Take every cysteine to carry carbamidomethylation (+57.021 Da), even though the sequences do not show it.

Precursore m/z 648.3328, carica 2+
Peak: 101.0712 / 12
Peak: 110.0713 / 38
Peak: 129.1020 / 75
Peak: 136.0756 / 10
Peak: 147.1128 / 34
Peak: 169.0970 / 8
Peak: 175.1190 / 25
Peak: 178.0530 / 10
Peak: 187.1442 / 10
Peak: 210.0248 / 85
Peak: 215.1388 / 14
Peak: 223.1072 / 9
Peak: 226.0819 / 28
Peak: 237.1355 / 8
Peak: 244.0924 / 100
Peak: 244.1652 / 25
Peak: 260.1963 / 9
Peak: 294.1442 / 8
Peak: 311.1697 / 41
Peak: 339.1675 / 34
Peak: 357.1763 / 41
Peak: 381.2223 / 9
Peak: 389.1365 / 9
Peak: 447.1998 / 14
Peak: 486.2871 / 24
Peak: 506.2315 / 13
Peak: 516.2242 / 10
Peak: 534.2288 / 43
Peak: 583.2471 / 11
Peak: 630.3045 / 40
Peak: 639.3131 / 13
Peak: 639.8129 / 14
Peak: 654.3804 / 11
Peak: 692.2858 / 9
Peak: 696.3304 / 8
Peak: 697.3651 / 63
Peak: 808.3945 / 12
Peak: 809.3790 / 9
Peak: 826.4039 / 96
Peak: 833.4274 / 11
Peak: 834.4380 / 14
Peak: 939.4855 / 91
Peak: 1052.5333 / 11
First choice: ENIIESTQHPK
Est. probability: 99%
Competing matches: n/a
Modifications: none
Chemical formula: C55H90N16O20
Theoretical neutral mass: 1294.6517 Da
Precursor mass error: -0.5 ppm
Matched intensity: 59%
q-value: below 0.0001
Species: Drosophila melanogaster
Order taken from the database: E1-N2, S6-Q8
What each peak is: 101.0712: immonium Q, 110.0713: immonium H, 129.1020: y1-H2O+, 147.1128: y1+, 226.0819: b2-H2O+, 244.0924: b2+, 244.1652: y2+, 339.1675: b3-H2O+, 357.1763: b3+, 381.2223: y3+, 639.8129: precursor-NH3++, 697.3651: y6+, 808.3945: y7-H2O+, 809.3790: y7-NH3+, 826.4039: y7+, 939.4855: y8+

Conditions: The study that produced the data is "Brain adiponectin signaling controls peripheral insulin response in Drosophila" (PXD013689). The sample originates from Drosophila melanogaster. Recorded for this sample: material: whole larvae lysate; extract: anti-Myc immunoprecipitation. The protease here was trypsin. Measured on Q Exactive.